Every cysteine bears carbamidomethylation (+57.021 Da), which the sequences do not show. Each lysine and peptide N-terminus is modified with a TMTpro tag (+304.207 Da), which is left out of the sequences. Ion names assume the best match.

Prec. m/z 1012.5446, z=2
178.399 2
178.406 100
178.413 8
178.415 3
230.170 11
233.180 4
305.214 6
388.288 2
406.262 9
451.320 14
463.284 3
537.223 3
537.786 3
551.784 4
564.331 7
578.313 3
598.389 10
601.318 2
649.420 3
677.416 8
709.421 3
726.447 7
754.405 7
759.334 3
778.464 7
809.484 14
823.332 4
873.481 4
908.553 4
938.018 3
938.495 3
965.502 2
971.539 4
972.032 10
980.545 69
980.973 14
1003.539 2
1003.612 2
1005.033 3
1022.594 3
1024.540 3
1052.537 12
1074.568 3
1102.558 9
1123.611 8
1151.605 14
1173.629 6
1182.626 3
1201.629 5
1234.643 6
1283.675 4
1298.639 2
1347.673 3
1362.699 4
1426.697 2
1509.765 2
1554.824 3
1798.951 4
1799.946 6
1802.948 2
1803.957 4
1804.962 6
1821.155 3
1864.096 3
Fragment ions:
mz,ion
451.320,y1
598.389,y2
726.447,y3
873.481,y4
1347.673,y8
406.262,b1
463.284,b2
564.331,b3
677.416,b4
778.464,b5
938.495,b6
1052.537,b7
1151.605,b8
1298.639,b9
1426.697,b10
709.421,y3-NH3
809.484,y4-CH4SO
908.553,y5-CH4SO
1022.594,y6-CH4SO
1182.626,y7-CH4SO
1283.675,y8-CH4SO
1554.824,y11-CH4SO
1234.643,b9-CH4SO
1362.699,b10-CH4SO
1509.765,b11-CH4SO
649.420,a4
1024.540,a7
1123.611,a8
980.545,prec-CH4SO++
1003.539,prec-H2O++
305.214,tag ion
Hits:
* TGTLTCNVM(ox)QFK (almost certain, 99%)
Mods: oxidation on M9
Error: +0.9 ppm
Backbone bonds with an ion: 11 of 11
Protein: Phospholipid-transporting ATPase IA (ATP8A1, Q9Y2Q0)
Taxon: Homo sapiens
Residues the ladder does not order: none

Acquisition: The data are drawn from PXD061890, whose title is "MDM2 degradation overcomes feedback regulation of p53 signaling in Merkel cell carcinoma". Taxon: Homo sapiens. Digest: trypsin. Fragmentation: HCD; instrument: Orbitrap Fusion Lumos.